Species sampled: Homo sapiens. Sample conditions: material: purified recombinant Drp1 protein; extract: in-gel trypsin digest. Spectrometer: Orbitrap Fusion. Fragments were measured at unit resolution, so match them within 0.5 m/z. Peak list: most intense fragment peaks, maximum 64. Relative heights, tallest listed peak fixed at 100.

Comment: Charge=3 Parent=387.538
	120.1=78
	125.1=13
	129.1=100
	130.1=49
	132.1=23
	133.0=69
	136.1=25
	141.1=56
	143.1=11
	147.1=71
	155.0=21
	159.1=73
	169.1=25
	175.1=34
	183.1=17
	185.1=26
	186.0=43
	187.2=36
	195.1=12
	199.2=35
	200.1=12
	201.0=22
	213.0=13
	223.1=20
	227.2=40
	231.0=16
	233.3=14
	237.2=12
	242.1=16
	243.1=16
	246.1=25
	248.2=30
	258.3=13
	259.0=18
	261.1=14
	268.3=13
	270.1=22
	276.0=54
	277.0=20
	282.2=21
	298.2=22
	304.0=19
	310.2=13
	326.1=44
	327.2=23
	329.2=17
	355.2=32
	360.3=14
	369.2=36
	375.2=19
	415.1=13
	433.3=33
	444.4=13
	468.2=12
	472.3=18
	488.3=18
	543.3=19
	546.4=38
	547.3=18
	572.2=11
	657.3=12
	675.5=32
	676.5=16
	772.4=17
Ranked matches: unassigned